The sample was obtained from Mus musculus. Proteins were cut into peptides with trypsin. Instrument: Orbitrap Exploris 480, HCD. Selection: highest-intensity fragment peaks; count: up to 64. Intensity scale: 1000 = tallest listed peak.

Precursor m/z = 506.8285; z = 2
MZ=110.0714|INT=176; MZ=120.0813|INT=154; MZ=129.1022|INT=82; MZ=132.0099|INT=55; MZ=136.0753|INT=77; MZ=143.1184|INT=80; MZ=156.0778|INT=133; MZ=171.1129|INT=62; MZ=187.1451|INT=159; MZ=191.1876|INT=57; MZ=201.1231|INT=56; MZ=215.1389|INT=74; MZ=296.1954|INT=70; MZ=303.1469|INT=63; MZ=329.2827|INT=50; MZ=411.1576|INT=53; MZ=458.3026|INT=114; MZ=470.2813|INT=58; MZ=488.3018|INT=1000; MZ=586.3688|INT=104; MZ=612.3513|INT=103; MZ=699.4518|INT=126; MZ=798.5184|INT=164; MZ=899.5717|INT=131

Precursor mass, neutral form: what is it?
The m/z less the proton mass (1.00728), all multiplied by 2, is 1011.642 Da.

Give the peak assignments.
458.3026: y4 | 586.3688: y5 | 699.4518: y6 | 798.5184: y7 | 899.5717: y8 | 215.1389: b2 | 296.1954: b3-H2O | 187.1451: a2

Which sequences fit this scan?
LTVLQLGIR
Confidence: 99%

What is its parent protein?
Serine/threonine-protein kinase VRK2 (Vrk2, Q8BN21), residues 141 to 149.

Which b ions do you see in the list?
b2.